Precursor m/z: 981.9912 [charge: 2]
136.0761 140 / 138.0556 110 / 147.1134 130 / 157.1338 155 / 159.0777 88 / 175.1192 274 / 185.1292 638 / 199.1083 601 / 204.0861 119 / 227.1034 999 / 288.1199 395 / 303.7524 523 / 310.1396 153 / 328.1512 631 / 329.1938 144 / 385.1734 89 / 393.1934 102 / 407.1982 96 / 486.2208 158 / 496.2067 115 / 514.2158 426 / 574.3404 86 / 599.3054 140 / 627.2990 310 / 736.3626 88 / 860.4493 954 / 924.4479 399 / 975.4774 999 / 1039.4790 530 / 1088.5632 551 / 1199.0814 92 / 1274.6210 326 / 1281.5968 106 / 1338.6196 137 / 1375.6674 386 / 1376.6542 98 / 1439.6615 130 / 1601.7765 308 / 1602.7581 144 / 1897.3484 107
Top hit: LALPETGELDSTTLEAM[+15.9949]R [99%]
Modified residues: oxidation on M17 | Elemental formula: C82H139N21O32S | Calculated mass: 1961.9616 Da | Mass error: +3.2 ppm | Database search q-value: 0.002 | Precursor neutral mass: 1961.968 Da | Residues the ladder does not order: L1-A2, L3-E5, E8-L9, S11-T12, T13-E15, A16-M17
Interpreted peaks: y(1)+ (175.1192) | y(3)+ (393.1934) | y(6)+ (736.3626) | y(8)+ (924.4479) | y(9)+ (1039.4790) | y(11)+ (1281.5968) | y(12)+ (1338.6196) | y(13)+ (1439.6615) | b(2)+ (185.1292) | y(3)-CH4SO+ (329.1938) | y(8)-CH4SO+ (860.4493) | y(9)-CH4SO+ (975.4774) | y(10)-CH4SO+ (1088.5632) | y(12)-CH4SO+ (1274.6210) | y(13)-CH4SO+ (1375.6674) | y(15)-CH4SO+ (1601.7765) | a(2)+ (157.1338) | internal ETG (288.1199) | internal PET-H2O (310.1396) | internal PET (328.1512) | internal PETG (385.1734) | internal PETGE (514.2158) | internal PETGEL (627.2990)

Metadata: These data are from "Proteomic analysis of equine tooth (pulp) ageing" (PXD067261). Species sampled: Equus caballus. Label-free proteomics of horse cheek tooth dental pulp to characterise protein changes with ageing and dental disease. Teeth came from mature adult, old healthy and diseased (apical infection) horses, with old healthy teeth as age-matched controls for disease. Experimental condition: material: dental pulp of cheek tooth; extract: guanidine hydrochloride extract. Proteolysis: trypsin. Note that the instrument was Q Exactive HF.